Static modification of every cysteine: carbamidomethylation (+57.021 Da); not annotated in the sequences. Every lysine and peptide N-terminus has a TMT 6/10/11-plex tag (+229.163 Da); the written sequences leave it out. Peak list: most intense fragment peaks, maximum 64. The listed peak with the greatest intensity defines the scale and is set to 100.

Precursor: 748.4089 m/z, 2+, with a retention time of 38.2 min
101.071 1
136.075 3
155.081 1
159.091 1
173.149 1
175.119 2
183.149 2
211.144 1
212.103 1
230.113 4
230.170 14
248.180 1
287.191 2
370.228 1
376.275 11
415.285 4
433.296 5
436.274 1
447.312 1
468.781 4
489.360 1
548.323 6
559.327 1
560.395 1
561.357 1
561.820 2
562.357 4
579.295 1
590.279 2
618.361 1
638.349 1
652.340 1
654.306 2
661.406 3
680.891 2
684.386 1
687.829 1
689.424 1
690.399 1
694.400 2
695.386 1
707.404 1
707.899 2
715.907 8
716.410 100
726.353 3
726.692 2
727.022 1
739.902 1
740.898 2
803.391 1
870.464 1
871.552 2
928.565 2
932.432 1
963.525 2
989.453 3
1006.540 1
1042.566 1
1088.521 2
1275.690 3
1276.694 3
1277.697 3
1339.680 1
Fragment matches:
  159.091 imm W
  230.170 tag ion
  287.191 b1
  370.228 b2-CH4SO
  376.275 y1
  562.357 y2
  684.386 b5-CH4SO
  716.410 precursor-CH4SO++
  739.902 precursor-NH3++
  870.464 b6-CH4SO
  963.525 y5
Sequence: GM[Oxidation]VNTWWK
Confidence in the match: good, 90%
Modifications: oxidation on M2; Calculated mass: 1494.8059 Da; Precursor error: -1.8 ppm; Share of listed intensity explained: 56%; Bond coverage: 4 of 7; Residues whose order the peaks leave open: M2-V3, N4-W6
Further peaks fit a co-eluting peptide: VGNGMDEGVTQGPLIDGK [z=3] - y2 433.296, y3 548.323, y4 661.406, b6 803.391, y7 928.565, b7 932.432, b8 989.453, b9 1088.521

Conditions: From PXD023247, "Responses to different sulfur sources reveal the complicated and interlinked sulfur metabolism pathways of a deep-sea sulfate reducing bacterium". Species: Oceanidesulfovibrio marinus. Experimental condition: run type: fraction series; strain: CS1; material: cells. Proteolytic enzyme: trypsin. MS/MS on Q Exactive Plus, fragmentation by HCD.